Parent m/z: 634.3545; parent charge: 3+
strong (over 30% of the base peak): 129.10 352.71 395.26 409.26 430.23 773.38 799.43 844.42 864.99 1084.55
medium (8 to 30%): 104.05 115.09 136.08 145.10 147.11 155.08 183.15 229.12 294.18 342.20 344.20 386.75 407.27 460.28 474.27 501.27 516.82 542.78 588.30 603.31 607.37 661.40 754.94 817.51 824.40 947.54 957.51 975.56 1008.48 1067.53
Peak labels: 147.11 is y1, 603.31 is y5, 799.43 is y7, 1084.55 is y10, 542.78 is y10++, 607.37 is b5, 352.71 is b6++, 817.51 is b7, 409.26 is b7++, 129.10 is y1-H2O, 1067.53 is y10-NH3, 344.20 is b6-NH3++, 104.05 is immonium M
Shortlist:
- KHKVNPIPGMPVNIDNK | good, 90%
Formula: C84H141N25O23S
Calculated mass: 1900.0353 Da
Precursor mass error: +3.4 ppm
Explained intensity: 39%
Source protein: peptidylprolyl isomerase (slyD, Q6LZQ2)
Residues: 97-113
Protein's organism: Methanococcus maripaludis
Neutral mass: 1900.042 Da
Stretches of unproven order: K1-N5, P8-M10, P11-V12, N13-N16
Another precursor seems to contribute: MKKPVISYIAGQSAPEGK (3+, m/z 635.35): 430.23 is y4, 501.27 is y5, 588.30 is y6, 773.38 is y8, 844.42 is y9, 947.54 is b8, 957.51 is y10

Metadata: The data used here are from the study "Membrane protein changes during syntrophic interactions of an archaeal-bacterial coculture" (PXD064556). Organisms in this study: Nitratidesulfovibrio vulgaris str. Hildenborough and Methanococcus maripaludis S2. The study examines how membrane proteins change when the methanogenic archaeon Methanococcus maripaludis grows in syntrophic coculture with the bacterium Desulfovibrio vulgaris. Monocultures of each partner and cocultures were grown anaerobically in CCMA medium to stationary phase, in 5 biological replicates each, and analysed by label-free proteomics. Digestion enzyme: trypsin. Fragmentation was carried out by HCD, with Orbitrap Exploris 480 as the instrument.